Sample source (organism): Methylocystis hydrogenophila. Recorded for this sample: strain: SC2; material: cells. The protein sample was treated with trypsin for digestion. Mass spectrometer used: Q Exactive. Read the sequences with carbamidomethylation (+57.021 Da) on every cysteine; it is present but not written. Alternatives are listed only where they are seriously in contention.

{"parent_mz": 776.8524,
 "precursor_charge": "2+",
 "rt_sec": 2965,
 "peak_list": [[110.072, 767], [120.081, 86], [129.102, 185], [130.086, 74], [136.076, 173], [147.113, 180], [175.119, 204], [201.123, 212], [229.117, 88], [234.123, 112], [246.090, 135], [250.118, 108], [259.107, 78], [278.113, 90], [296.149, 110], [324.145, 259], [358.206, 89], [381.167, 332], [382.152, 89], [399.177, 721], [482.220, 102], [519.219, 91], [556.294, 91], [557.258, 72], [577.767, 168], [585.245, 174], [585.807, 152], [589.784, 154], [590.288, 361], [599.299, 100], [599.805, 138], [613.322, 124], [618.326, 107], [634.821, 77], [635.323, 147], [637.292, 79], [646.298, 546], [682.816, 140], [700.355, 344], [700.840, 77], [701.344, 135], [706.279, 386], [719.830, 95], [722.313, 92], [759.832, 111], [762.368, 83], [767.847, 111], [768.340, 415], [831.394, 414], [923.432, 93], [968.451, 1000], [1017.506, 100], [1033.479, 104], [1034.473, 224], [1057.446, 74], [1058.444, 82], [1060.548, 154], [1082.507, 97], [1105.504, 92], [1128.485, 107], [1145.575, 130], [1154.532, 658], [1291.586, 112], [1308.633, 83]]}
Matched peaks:
175.119 y1 +R
556.294 y4 +PHF
613.322 y5 +G
700.355 y6 +S
831.394 y7 +M
968.451 y8 +H
1154.532 y9 +W
577.767 y9++
1291.586 y10 +H
646.298 y10++
719.830 y11++ +F
399.177 b3 +NFH
585.245 b4 +W
722.313 b5 +H
637.292 y10-H2O++
381.167 b3-H2O
382.152 b3-NH3
234.123 a2
557.258 a4
767.847 parent-H2O++
768.340 parent-NH3++
296.149 internal-HW-CO
324.145 internal-HW
110.072 imm. H
120.081 imm. F
Call: NFHWHMSGPHFR (99%)
Modifications: none | Share of listed intensity explained: 58% | Backbone bonds with an ion: 9 of 11 | Stretches of unproven order: P9-F11